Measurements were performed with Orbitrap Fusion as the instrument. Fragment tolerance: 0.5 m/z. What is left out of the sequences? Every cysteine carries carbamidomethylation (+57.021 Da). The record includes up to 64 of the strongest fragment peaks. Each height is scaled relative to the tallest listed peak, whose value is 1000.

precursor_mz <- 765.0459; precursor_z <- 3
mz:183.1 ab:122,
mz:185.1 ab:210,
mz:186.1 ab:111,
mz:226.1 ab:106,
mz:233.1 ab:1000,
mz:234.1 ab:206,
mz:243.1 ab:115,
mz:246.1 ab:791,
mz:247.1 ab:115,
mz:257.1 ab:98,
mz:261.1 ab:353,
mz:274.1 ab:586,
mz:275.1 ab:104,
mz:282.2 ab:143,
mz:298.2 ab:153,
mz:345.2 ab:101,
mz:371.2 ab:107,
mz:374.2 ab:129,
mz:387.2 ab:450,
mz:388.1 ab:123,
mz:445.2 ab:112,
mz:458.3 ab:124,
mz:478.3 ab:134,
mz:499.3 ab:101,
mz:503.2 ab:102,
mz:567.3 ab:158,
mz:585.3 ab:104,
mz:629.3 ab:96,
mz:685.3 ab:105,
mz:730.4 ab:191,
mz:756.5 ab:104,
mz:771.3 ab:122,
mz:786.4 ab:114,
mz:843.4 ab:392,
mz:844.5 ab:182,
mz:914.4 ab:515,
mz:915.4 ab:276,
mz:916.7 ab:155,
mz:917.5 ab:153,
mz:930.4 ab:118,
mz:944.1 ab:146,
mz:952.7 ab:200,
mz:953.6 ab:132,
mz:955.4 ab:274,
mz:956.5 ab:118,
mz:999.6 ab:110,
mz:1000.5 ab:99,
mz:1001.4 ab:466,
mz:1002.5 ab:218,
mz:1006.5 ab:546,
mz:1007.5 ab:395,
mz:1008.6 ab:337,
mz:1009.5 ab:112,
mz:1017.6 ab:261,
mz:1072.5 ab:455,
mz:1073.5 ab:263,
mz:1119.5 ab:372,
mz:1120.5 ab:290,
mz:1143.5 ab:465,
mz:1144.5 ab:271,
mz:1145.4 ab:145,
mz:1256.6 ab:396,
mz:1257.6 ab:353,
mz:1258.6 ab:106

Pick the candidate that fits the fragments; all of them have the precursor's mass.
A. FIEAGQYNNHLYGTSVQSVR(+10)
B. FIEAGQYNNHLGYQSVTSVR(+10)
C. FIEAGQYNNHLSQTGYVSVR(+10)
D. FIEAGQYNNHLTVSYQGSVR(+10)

Choice A, FIEAGQYNNHLYGTSVQSVR(+10). Matched b and y ions: 14 for A, 11 for B, 10 for C and 10 for D.

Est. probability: 99%
Fragment annotation:
185.1  y1
371.2  y3
499.3  y4
685.3  y6
786.4  y7
843.4  y8
1006.5  y9
1119.5  y10
1256.6  y11
952.7  y17²⁺
261.1  b2
243.1  b2-H2O
233.1  a2
844.5  y8+i
1007.5  y9+i
1120.5  y10+i
1257.6  y11+i